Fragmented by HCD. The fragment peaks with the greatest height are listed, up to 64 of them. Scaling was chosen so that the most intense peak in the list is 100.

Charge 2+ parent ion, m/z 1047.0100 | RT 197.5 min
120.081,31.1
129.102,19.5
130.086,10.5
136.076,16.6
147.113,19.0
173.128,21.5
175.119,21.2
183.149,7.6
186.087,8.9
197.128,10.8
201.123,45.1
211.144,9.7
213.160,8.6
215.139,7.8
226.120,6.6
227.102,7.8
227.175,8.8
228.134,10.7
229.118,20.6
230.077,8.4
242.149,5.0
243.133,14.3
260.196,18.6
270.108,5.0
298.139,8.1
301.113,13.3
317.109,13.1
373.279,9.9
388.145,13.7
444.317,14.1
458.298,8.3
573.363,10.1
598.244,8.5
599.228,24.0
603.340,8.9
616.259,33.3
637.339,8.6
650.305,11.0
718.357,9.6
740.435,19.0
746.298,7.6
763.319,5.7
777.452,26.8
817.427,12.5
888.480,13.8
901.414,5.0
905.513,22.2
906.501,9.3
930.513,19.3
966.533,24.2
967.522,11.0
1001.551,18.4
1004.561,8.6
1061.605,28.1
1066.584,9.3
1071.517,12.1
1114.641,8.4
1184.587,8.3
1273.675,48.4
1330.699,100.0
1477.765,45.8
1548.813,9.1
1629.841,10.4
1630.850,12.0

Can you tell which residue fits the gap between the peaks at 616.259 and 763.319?
The gap equals 147.060 and corresponds to phenylalanine (F), which has a residue mass of 147.068.

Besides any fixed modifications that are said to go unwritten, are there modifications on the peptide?
No reportable modification.

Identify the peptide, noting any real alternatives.
DLSDNAFGPDGVQGFEALLK, confident

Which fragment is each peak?
1330.699 y13, 1273.675 y12, 1477.765 y14, 201.123 a2, 616.259 b6, 120.081 imm(F), 1061.605 y10, 777.452 y7, 599.228 b6-NH3, 905.513 y8, 229.118 b2, 129.102 y1-H2O, 147.113 y1, 260.196 y2, 444.317 y4, 888.480 y8-NH3, 388.145 internal-SDNA, 301.113 internal-DNA, 317.109 internal-SDN, 228.134 internal-VQ, 130.086 y1-NH3, 573.363 y5, 373.279 y3, 1548.813 y15, 186.087 internal-NA, 227.175 internal-LL, 637.339 y12^2, 1004.561 y9, 598.244 b6-H2O, 230.077 internal-DN, 298.139 b3-H2O, 746.298 b7-NH3, 763.319 b7, 270.108 internal-GPD

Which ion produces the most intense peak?
The ion observed at m/z 1330.699 is y13. It represents the last 13 residues (GPDGVQGFEALLK), charge 1+.

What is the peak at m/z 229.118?
Peak at m/z 229.118, assigned b2: the first 2 residues (DL), charge 1+.

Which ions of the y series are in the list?
y1, y2, y3, y4, y5, y7, y8, y9, y10, y12, y13, y14 and y15.